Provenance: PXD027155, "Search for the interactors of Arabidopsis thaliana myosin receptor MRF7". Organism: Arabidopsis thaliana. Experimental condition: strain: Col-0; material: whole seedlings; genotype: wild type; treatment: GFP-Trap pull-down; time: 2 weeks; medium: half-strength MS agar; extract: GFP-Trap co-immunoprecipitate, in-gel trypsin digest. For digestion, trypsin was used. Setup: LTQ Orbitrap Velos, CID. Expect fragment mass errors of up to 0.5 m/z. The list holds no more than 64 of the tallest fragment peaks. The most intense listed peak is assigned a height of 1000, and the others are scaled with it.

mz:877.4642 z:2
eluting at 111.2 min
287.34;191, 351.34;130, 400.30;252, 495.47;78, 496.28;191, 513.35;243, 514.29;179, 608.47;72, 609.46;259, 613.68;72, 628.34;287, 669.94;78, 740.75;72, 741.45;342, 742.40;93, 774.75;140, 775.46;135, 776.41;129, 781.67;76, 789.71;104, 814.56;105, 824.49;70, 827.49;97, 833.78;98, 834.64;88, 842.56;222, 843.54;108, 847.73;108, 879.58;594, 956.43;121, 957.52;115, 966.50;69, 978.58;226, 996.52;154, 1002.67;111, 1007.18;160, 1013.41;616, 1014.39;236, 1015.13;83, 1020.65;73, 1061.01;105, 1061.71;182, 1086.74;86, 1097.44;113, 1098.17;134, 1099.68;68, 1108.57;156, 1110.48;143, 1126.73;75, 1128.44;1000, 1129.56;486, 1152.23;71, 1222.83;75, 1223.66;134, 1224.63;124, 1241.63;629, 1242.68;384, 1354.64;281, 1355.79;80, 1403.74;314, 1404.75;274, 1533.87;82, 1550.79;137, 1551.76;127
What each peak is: y3 +FGK = 351.34; y4 +Y = 514.29; y5 +N = 628.34; y7 +TL = 842.56; y8 +N = 956.43; y9 +G = 1013.41; y10 +D = 1128.44; y11 +L = 1241.63; y12 +L = 1354.64; b4 = 400.30; b5 +L = 513.35; b11 = 1126.73; b13 +NY = 1403.74; b14 +F = 1550.79; y4-H2O = 496.28; y7-H2O = 824.49; b5-H2O = 495.47; b6-H2O = 608.47; b11-H2O = 1108.57; b12-H2O = 1222.83; b14-NH3 = 1533.87; y6 or b7 = 741.45; b10-NH3 or y9-NH3 = 996.52; b12-NH3 or y11-H2O = 1223.66; y7 13C = 843.54; y9 13C = 1014.39; y10 13C = 1129.56; y11 13C = 1242.68; y12 13C = 1355.79; b13 13C = 1404.75; b14 13C = 1551.76
ID: (cam)-TGALLLDGNTLNYFGK
Estimated probability: 65%
Competing matches: something else - 35%
Neutral mass: 1752.914 Da